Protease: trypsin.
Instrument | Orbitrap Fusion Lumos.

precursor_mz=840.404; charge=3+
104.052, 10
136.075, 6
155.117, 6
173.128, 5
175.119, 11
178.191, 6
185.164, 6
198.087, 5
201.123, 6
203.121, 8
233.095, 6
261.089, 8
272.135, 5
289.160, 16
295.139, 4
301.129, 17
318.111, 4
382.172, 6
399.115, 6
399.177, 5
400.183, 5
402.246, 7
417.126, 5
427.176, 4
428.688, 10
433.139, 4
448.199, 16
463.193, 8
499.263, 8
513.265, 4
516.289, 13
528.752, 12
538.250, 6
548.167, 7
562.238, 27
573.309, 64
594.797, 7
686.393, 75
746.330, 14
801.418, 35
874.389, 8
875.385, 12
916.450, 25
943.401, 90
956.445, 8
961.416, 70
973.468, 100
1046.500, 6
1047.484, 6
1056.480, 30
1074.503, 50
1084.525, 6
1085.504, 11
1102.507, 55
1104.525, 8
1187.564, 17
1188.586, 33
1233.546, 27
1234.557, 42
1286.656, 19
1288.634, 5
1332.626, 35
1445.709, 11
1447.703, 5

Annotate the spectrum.
m/z 175.119: y1
m/z 289.160: y2
m/z 402.246: y3
m/z 516.289: y4
m/z 573.309: y5
m/z 686.393: y6
m/z 801.418: y7
m/z 916.450: y8
m/z 973.468: y9
m/z 1102.507: y10
m/z 1233.546: y11
m/z 1332.626: y12
m/z 1445.709: y13
m/z 301.129: b2
m/z 448.199: b3
m/z 562.238: b4
m/z 746.330: b6
m/z 874.389: b7
m/z 961.416: b8
m/z 1074.503: b9
m/z 1187.564: b10
m/z 1286.656: b11
m/z 272.135: y2-NH3
m/z 499.263: y4-NH3
m/z 956.445: y9-NH3
m/z 1085.504: y10-NH3
m/z 428.688: b7-H2O++
m/z 943.401: b8-H2O
m/z 1056.480: b9-H2O
m/z 528.752: b9-H2O++
m/z 1046.500: a9
m/z 173.128: int. SI-CO
m/z 201.123: int. SI
m/z 233.095: int. ME-CO
m/z 261.089: int. ME
m/z 318.111: int. MEG
m/z 399.177: int. HFN
m/z 400.183: int. PSQS
m/z 417.126: int. EGDD
m/z 433.139: int. MEGD
m/z 513.265: int. PSQSI
m/z 104.052: imm(M)
m/z 136.075: imm(Y)

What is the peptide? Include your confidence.
YHFNPSQSILVMEGDDIGNINR [high]

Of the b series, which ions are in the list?
b2, b3, b4, b6, b7, b8, b9, b10 and b11.

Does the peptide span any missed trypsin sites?
The peptide contains none.

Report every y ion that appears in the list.
y1, y2, y3, y4, y5, y6, y7, y8, y9, y10, y11, y12 and y13.

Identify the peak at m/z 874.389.
You are looking at b7 at m/z 874.389, which corresponds to the first 7 residues (YHFNPSQ), charge 1+.